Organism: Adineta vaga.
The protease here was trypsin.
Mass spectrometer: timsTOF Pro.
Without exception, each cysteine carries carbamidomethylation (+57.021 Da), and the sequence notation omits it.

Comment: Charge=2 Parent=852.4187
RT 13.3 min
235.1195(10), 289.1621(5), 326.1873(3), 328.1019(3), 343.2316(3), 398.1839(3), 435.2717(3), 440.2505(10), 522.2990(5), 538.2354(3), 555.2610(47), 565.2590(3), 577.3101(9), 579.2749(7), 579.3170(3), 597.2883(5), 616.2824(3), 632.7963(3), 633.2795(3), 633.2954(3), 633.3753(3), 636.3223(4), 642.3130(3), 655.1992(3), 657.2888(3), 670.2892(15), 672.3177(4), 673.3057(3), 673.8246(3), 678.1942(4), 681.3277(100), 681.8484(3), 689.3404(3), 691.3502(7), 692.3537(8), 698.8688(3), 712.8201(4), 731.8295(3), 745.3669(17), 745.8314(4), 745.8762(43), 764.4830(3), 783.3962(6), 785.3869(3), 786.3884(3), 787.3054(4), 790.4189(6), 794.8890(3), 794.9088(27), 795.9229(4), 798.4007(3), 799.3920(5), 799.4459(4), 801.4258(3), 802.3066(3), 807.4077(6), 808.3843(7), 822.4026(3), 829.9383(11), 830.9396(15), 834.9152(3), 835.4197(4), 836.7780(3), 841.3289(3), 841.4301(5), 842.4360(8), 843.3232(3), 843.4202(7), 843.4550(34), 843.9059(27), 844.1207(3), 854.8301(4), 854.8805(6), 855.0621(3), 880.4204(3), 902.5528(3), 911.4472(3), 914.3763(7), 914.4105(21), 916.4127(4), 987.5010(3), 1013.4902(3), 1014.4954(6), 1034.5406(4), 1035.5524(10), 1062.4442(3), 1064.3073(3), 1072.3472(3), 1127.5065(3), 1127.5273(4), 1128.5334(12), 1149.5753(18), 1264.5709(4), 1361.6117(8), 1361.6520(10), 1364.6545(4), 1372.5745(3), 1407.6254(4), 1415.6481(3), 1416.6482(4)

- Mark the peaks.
  681.3277 (y11++), 555.2610 (y4), 794.9088 (y13++), 843.9059 (precursor-NH3++), 914.4105 (y7), 1149.5753 (b10), 745.3669 (y12++), 670.2892 (y5), 235.1195 (internal PH), 1361.6520 (y11), 440.2505 (b4), 577.3101 (b5), 692.3537 (internal PHNVMI), 691.3502 (b6), 843.4202 (precursor-H2O++), 579.2749 (internal PHNVM), 790.4189 (b7), 289.1621 (y2), 672.3177 (y11-H2O++), 1034.5406 (b9), 1264.5709 (y10), 1416.6482 (b12 isotope), 1127.5273 (y9), 1013.4902 (y8), 786.3884 (y13-NH3++), 633.2954 (y10++ isotope), 632.7963 (y10++), 1415.6481 (b12), 538.2354 (y4-NH3)

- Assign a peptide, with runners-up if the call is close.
  DVKPHNVMIDHENR
Certainty: 0.99